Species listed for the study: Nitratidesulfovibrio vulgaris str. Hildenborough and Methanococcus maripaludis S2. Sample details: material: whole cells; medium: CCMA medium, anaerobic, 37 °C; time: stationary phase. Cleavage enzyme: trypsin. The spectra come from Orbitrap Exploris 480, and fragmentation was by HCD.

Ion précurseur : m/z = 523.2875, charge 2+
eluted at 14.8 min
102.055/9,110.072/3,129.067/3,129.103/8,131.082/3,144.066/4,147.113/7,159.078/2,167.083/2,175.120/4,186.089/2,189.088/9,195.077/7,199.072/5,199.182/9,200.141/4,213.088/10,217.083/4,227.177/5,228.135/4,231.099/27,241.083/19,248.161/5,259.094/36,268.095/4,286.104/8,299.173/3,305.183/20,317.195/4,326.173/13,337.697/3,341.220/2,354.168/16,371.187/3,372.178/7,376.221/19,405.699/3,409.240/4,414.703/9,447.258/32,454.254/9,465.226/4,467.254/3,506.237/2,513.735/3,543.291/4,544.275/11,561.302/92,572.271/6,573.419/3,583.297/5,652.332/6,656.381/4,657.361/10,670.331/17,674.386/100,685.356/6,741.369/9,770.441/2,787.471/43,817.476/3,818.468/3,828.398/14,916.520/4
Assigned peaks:
- 102.055: a1
- 129.067: internal-AG
- 129.103: y1-H2O
- 131.082: internal-GT-CO
- 147.113: y1
- 159.078: internal-GT
- 186.089: internal-NA
- 199.182: internal-IL-CO
- 200.141: internal-LN-CO
- 227.177: internal-IL
- 228.135: internal-LN
- 231.099: a2
- 241.083: b2-H2O
- 248.161: y2
- 259.094: b2
- 299.173: internal-LNA
- 305.183: y3
- 337.697: y7^2+
- 341.220: internal-ILN
- 354.168: b3-H2O
- 372.178: b3
- 376.221: y4
- 447.258: y5
- 467.254: b4-H2O
- 543.291: y6-H2O
- 544.275: y6-NH3
- 561.302: y6
- 652.332: b6-H2O
- 656.381: y7-H2O
- 657.361: y7-NH3
- 674.386: y7
- 770.441: y8-NH3
- 787.471: y8
- 916.520: y9
Ranking:
1) EEILNAAGTK (very likely)
Error: +14.6 ppm | Matched intensity: 74% | Bonds covered: 9 of 9 | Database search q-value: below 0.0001 | Protein: Coenzyme F420 hydrogenase subunit beta (fruB, Q6LXG6) | Protein's organism: Methanococcus maripaludis | Precursor neutral mass: 1044.560 Da